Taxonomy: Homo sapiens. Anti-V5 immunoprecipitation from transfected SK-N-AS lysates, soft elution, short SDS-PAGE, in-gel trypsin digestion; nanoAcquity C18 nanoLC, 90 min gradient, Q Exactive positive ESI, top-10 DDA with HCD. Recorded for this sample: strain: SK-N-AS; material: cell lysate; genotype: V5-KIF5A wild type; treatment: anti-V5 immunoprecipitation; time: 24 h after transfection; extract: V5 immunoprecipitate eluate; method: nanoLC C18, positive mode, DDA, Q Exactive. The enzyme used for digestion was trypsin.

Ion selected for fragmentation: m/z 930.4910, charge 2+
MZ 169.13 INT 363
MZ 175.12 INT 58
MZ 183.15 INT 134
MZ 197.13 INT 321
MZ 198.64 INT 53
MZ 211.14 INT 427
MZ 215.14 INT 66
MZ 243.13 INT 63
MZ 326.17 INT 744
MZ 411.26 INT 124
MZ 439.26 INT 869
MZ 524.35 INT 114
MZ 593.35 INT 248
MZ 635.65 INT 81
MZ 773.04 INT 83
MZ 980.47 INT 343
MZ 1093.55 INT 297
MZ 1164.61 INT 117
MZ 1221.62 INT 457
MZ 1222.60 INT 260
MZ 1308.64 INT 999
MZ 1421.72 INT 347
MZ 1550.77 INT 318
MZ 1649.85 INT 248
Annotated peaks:
175.12	y(1) +R
593.35	y(5)
980.47	y(8) +EEE
1093.55	y(9) +I
1164.61	y(10) +A
1221.62	y(11) +G
1308.64	y(12) +S
1421.72	y(13) +I
1550.77	y(14) +E
1649.85	y(15) +V
211.14	b(2) +LP
439.26	b(4) +VE
183.15	a(2)
411.26	a(4)
169.13	int PV-28
197.13	int PV
215.14	int EI-28
243.13	int EI
326.17	int PVE
ID: LPVEISGAIEEEFTVAR
P(correct): 0.99
Molecular formula: C83H134N20O28
Bonds covered: 10 of 16
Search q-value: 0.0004
Protein: Kinesin heavy chain isoform 5A (KIF5A, Q12840)
Residues: 572-588
Species: Homo sapiens
Order taken from the database: L1-P2, F13-A16